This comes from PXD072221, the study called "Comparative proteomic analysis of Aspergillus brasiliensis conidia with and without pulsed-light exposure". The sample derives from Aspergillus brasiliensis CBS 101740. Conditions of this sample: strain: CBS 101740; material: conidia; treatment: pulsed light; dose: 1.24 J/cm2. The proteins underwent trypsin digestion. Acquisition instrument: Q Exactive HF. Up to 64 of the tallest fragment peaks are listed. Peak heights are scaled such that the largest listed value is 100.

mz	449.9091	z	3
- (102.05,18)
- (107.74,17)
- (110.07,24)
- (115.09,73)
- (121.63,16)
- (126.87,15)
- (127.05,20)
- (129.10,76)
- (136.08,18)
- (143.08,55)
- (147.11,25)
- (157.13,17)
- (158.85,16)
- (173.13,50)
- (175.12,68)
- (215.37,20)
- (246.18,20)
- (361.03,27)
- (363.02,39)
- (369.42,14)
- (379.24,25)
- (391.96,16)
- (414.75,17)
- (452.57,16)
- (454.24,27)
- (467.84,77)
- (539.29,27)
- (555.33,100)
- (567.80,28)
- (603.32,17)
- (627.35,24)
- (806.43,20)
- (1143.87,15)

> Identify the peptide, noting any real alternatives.
AAAGGLTGGHPPSVR (0.99)

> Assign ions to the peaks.
555.33 = y5, 115.09 = a2, 175.12 = y1, 143.08 = b2, 567.80 = y12^2+, 454.24 = y9^2+, 539.29 = y11^2+, 110.07 = immonium H, 806.43 = y8, 603.32 = y13^2+

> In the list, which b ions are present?
b2.

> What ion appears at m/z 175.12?
The ion at m/z 175.12 is y1, corresponding to the last residue (R), charge 1+.

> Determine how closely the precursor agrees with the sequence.
Using the theoretical m/z of 449.9091, one obtains an error of 0.0 ppm.